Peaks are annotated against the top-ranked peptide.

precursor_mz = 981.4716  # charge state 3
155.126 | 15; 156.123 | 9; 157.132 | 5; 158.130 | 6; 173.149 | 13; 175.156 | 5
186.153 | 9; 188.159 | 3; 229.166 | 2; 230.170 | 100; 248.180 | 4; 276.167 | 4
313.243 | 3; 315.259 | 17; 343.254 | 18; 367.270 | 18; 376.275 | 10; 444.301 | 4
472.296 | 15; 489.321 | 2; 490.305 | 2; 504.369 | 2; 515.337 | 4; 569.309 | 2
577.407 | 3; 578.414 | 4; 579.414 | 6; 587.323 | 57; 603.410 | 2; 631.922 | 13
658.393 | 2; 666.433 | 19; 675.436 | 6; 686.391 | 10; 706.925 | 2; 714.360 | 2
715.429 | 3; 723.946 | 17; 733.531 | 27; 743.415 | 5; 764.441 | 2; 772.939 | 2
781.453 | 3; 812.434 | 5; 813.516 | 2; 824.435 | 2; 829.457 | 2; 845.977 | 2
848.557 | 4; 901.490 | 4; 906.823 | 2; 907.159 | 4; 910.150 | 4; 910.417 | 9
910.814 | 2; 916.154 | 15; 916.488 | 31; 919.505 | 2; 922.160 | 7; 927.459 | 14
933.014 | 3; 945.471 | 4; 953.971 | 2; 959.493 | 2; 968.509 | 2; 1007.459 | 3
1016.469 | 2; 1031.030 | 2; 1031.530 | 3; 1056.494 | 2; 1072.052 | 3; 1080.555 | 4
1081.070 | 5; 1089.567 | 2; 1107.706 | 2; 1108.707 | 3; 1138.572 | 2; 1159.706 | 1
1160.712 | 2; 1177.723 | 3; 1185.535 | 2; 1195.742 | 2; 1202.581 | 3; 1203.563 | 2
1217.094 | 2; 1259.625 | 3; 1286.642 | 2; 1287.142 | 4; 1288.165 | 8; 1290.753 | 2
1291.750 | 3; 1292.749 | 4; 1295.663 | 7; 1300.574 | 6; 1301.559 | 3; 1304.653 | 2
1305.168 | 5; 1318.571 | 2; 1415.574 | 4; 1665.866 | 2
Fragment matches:
- y1 +K[+229.1629], 376.28
- y2 +K[+229.1629], 733.53
- y2^2, 367.27
- y3 +D, 848.56
- y4^2 +K[+229.1629], 603.41
- y5^2 +G, 631.92
- y6^2 +S[+79.9663], 715.43
- y7^2 +D, 772.94
- y10^2 +EED, 959.49
- y16^2, 1300.57
- b1 +[+229.1629]-I, 343.25
- b2 +E, 472.30
- b3 +D, 587.32
- b4 +V, 686.39
- b5 +G, 743.42
- b6 +S[+79.9663], 910.42
- y6-98^2, 666.43
- y7-98^2, 723.95
- y8-98^2, 781.45
- y9-98^2, 845.98
- b3-18, 569.31
- b6-98, 812.43
- b7-98, 927.46
- b8-98, 1056.49
- b9-98, 1185.54
- a1, 315.26
- a2, 444.30
- a4, 658.39
- intact tag, 230.17
Likeliest peptide: [+229.1629]-IEDVGS[+79.9663]DEEDDS[+79.9663]GK[+229.1629]DK[+229.1629]K[+229.1629] (confidence 0.99)
Chemical formula: C106[13C]16H202N24[15N]4O50P2 | Error: -3.0 ppm | Intensity explained: 57% | Cleavages seen: 14 of 16 | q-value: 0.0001 | Residues whose order the peaks leave open: E8-D10

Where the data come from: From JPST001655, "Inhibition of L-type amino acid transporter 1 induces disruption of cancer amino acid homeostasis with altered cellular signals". In terms of species, the sample is from Homo sapiens. The sample: material: biliary tract cancer cells; strain: KKU-100; time: 15 min; extract: Fe(III)-IMAC phosphopeptide enrichment. Digestion enzyme: trypsin. What were the spectra measured on? Q Exactive.